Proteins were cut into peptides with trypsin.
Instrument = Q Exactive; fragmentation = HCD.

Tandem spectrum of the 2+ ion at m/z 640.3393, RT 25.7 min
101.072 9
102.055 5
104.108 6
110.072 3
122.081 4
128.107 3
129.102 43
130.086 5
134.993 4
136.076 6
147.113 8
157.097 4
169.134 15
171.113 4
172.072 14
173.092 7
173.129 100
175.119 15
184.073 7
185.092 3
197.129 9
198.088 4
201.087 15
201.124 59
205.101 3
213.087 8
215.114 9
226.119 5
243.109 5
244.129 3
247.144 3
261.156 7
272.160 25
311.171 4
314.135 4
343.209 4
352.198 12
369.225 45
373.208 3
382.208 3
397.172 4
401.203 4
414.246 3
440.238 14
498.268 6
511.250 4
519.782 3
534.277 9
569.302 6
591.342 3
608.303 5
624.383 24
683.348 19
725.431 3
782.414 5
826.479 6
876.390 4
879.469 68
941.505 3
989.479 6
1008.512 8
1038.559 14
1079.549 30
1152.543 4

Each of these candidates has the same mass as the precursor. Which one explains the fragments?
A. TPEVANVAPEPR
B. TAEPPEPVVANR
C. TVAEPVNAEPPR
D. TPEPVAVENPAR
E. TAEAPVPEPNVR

C
The counts of b and y ions that match are 6 for A, 2 for B, 11 for C, 2 for D and 3 for E.

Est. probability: 99%
Identified fragments:
| m/z | ion |
|---|---|
| 173.129 | a2 |
| 879.469 | y8 |
| 201.124 | b2 |
| 369.225 | y3 |
| 1079.549 | y10 |
| 272.160 | b3 |
| 683.348 | y6 |
| 169.134 | internal PV-CO |
| 175.119 | y1 |
| 201.087 | internal AE |
| 440.238 | y8++ |
| 352.198 | y3-NH3 |
| 197.129 | internal PV |
| 173.092 | internal AE-CO |
| 569.302 | y5 |
| 498.268 | y4 |
| 608.303 | internal PVNAEP |
| 102.055 | imm(E) |
| 311.171 | internal PVN |
| 511.250 | internal PVNAE |
| 401.203 | b4 |
| 171.113 | internal VA |
| 382.208 | internal PVNA |
| 373.208 | a4 |